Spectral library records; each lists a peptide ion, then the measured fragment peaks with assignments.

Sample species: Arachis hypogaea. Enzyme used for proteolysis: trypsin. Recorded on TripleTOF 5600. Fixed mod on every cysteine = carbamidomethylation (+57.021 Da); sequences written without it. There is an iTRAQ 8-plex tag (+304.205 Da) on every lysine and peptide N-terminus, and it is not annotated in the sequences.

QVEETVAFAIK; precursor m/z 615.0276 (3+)
110.07	34	?
136.08	46	?
141.09	21	?
143.10	32	?
145.10	33	?
147.11	22	?
159.10	19	?
163.10	18	?
175.12	18	?
201.18	86	?
203.18	23	?
219.11	18	?
219.19	73	?
233.13	18	?
255.09	28	?
259.09	22	?
305.21	46	?
323.22	17	?
418.29	30	?
419.26	25	?
433.25	43	?
433.27	64	b1
433.28	23	?
451.32	100	y1
508.35	18	?
532.33	28	?
532.35	25	?
564.40	38	y2
635.45	18	?
660.42	23	?
661.37	28	?
661.39	20	b3
736.43	17	?
790.41	22	?
790.43	21	b4
873.45	34	b5-18
873.48	38	?
891.47	42	b5
891.49	25	?
1061.58	22	b7
Reliability: 0.99